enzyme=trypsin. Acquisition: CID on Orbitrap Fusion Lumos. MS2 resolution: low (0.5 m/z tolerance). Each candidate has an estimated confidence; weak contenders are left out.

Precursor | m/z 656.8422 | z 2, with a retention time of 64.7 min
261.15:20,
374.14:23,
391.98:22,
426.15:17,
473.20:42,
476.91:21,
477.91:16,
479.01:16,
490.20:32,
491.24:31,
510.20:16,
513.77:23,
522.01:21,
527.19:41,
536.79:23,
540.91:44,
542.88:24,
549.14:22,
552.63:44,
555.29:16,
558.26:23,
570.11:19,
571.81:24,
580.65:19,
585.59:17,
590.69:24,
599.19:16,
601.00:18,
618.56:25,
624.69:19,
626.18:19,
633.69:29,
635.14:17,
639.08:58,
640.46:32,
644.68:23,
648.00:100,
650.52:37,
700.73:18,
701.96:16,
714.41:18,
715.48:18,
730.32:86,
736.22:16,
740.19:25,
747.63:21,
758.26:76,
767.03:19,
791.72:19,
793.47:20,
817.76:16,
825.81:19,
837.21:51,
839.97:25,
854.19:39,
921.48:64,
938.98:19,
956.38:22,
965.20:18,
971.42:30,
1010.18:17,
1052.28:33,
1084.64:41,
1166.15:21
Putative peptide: LDYYVGEVLNK [99%]
Calculated mass: 1311.6711 Da
Mass error: -0.9 ppm
Intensity explained: 26%
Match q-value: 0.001
Precursor neutral mass: 1311.670 Da
Labelled peaks: 261.15 [y2], 374.14 [y3], 391.98 [b3], 473.20 [y4], 542.88 [y9^2+], 555.29 [b4], 648.00 [precursor-H2O^2+], 758.26 [y7], 921.48 [y8], 1052.28 [b9], 1084.64 [y9]